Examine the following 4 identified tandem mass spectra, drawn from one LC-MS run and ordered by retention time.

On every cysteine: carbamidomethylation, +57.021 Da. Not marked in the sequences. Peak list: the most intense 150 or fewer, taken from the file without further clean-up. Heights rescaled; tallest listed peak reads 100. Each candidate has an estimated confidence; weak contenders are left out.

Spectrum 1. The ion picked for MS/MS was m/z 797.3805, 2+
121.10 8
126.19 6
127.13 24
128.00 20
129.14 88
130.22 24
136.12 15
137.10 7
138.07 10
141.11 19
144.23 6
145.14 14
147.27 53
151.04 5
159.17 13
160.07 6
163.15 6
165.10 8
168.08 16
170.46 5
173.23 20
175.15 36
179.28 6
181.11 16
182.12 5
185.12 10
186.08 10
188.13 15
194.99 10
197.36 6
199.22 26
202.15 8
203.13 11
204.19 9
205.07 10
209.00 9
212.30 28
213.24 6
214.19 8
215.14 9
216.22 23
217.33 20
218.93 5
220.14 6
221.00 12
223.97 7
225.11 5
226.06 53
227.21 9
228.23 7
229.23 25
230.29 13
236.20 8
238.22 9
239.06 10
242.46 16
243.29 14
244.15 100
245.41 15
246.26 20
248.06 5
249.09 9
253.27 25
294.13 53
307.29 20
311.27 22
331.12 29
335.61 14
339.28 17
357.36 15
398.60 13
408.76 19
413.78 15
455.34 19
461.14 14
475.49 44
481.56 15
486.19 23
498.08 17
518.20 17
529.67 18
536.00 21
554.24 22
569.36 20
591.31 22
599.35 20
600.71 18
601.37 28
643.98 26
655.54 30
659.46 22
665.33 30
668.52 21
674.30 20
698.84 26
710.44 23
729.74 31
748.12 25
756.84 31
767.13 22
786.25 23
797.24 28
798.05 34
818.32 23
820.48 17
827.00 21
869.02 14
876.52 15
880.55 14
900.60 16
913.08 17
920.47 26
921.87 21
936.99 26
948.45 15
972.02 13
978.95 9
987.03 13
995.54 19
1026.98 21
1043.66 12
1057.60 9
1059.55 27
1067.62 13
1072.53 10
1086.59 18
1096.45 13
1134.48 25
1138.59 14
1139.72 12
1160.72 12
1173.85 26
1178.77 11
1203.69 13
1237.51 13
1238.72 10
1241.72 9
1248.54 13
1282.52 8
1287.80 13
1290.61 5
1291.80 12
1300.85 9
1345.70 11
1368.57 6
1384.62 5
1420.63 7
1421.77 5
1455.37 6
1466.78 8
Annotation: 147.27 [y1], 294.13 [y2], 665.33 [y6], 880.55 [y8], 995.54 [y9], 1237.51 [y11], 244.15 [b2], 357.36 [b3], 599.35 [b5], 129.14 [y1-H2O], 226.06 [b2-H2O], 339.28 [b3-H2O], 1282.52 [b12-H2O], 216.22 [a2]
Top hit: ENINQDSKGNVTM[Oxidation]K
Chance of being right: 0.99

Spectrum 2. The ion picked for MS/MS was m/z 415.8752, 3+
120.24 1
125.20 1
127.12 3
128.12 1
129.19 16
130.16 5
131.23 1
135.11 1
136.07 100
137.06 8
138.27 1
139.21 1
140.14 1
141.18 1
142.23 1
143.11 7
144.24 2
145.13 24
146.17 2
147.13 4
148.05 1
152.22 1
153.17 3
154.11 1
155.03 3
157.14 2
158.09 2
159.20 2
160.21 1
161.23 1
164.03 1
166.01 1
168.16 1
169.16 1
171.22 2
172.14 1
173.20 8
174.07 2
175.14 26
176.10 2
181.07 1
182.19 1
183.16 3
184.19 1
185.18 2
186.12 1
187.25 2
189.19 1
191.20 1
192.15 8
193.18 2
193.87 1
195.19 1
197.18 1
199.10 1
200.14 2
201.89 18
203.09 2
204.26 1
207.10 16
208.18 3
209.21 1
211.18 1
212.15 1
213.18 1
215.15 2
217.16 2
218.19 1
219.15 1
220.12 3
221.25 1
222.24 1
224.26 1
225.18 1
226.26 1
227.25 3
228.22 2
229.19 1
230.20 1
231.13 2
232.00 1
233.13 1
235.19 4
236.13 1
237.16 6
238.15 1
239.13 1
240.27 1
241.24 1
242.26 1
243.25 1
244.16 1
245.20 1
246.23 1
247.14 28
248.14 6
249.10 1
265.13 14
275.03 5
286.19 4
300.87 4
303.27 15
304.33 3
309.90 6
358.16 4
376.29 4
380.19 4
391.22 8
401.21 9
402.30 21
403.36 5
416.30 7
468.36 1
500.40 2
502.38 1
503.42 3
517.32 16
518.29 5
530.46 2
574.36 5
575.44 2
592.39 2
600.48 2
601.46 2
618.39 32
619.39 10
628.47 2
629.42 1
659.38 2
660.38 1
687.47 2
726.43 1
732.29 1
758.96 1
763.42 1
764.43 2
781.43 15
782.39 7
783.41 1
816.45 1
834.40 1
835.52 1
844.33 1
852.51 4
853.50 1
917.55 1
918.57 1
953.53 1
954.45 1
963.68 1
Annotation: 175.14 [y1], 303.27 [y2], 402.30 [y3], 201.89 [y3++], 517.32 [y4], 618.39 [y5], 309.90 [y5++], 207.10 [y5+++], 781.43 [y6], 391.22 [y6++], 852.51 [y7], 157.14 [y1-H2O], 286.19 [y2-NH3], 265.13 [a2], 136.07 [Y immonium], 403.36 [y3 isotope], 518.29 [y4 isotope], 619.39 [y5 isotope], 782.39 [y6 isotope], 853.50 [y7 isotope]
Top hit: EYTAYTDVKR
Chance of being right: 0.99

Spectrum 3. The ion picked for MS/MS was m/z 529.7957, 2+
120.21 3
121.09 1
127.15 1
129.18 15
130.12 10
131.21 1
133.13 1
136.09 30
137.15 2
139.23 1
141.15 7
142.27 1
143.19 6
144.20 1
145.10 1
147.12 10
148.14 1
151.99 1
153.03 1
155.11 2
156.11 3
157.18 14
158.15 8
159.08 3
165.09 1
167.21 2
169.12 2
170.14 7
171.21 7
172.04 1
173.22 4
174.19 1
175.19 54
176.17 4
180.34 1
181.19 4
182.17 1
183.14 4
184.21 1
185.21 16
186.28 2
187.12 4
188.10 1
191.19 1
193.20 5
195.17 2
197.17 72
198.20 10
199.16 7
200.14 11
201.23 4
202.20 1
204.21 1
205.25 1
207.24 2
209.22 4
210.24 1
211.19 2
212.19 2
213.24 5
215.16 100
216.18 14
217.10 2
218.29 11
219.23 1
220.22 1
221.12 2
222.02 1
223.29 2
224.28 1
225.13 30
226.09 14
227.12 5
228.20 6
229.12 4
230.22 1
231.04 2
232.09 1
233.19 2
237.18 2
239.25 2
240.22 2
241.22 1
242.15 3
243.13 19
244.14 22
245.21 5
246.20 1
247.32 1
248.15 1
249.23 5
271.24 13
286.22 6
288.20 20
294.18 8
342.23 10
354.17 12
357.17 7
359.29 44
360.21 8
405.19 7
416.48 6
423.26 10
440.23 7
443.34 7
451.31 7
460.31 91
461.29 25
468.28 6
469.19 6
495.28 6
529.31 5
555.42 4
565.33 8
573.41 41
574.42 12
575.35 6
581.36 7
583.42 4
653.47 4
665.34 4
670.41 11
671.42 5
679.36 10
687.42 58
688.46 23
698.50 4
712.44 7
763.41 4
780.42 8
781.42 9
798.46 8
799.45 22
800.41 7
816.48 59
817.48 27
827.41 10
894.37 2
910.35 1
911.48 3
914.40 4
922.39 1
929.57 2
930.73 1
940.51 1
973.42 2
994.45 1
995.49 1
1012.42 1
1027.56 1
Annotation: 175.19 [y1], 288.20 [y2], 359.29 [y3], 460.31 [y4], 573.41 [y5], 687.42 [y6], 816.48 [y7], 929.57 [y8], 243.13 [b2], 157.18 [y1-H2O], 271.24 [y2-NH3], 342.23 [y3-NH3], 555.42 [y5-H2O], 670.41 [y6-NH3], 798.46 [y7-H2O], 799.45 [y7-NH3], 911.48 [y8-H2O], 225.13 [b2-H2O], 354.17 [b3-H2O], 468.28 [b4-H2O], 469.19 [b4-NH3], 581.36 [b5-H2O], 215.16 [a2], 360.21 [y3 isotope], 461.29 [y4 isotope], 574.42 [y5 isotope], 671.42 [y6-NH3 isotope], 688.46 [y6 isotope], 800.41 [y7-NH3 isotope], 817.48 [y7 isotope], 930.73 [y8 isotope]
Top hit: ELENLTALR
Chance of being right: 0.99

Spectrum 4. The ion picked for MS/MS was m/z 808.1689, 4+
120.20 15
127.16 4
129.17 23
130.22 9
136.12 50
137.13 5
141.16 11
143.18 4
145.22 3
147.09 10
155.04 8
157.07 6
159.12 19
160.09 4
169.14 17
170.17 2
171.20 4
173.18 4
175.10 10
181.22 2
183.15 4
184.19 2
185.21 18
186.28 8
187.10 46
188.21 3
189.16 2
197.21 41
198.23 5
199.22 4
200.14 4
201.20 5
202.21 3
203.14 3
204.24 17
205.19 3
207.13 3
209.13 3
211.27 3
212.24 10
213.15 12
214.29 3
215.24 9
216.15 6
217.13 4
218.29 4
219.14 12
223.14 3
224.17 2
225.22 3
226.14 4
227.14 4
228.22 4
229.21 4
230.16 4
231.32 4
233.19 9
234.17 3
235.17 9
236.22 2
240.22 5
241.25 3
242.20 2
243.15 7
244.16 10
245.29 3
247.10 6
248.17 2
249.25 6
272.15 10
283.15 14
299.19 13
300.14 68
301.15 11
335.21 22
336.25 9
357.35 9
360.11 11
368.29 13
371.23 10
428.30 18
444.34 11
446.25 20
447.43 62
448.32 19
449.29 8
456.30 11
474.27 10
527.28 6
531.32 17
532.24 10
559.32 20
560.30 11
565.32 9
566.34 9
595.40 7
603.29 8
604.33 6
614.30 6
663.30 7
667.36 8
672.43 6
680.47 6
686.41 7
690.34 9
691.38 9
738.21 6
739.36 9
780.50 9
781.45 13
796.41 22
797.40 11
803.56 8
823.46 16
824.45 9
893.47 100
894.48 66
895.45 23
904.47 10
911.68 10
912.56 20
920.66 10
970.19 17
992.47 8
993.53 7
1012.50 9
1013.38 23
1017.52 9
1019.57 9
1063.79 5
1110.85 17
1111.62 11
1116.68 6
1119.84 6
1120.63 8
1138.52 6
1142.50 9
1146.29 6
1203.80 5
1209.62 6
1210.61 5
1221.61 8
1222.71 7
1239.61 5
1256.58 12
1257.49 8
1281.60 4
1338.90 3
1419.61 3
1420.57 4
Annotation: 147.09 [y1], 204.24 [y2], 335.21 [y3], 448.32 [y4], 595.40 [y5], 739.36 [y7], 796.41 [y8], 893.47 [y9], 447.43 [y9++], 992.47 [y10], 187.10 [b2], 300.14 [b3], 456.30 [b5], 1012.50 [b19++], 129.17 [y1-H2O], 169.14 [b2-H2O], 272.15 [a3], 371.23 [a4], 428.30 [a5], 1221.61 [b12 or y22-H2O++], 120.20 [F immonium], 136.12 [Y immonium], 159.12 [W immonium], 797.40 [y8 isotope], 894.48 [y9 isotope]
Top hit: GELVGVTGGKWHPEKPYGMTLVPGGSFIMGK
Chance of being right: 0.99
Protein match: GldK (pkn1_2, A0A1G5KD68)

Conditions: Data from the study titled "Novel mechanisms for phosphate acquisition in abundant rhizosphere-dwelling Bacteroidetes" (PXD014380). The sample is from Flavobacterium sp. 316. The study asks how rhizosphere Flavobacterium acquire phosphorus. The model strain Flavobacterium johnsoniae DSM2064 was grown in triplicate cultures in minimal medium with replete or deplete phosphate, and proteins were analysed by label-free shotgun proteomics. Cultures in Minimal A medium (glucose) with 1.4 mM or 50 µM KH2PO4, harvested mid-exponential (~18 h); tryptic peptides, nanoLC reversed phase C18 (PepMap), Orbitrap Fusion, HCD with ion trap MS2, label-free quantification (MaxQuant). Experimental condition: strain: DSM2064 (UW101); treatment: phosphate deplete; dose: 50 µM KH2PO4; medium: Minimal A medium with glucose. Enzyme used for proteolysis: trypsin. The data come from Orbitrap Fusion ETD. Fragment m/z values are accurate only to about 0.5.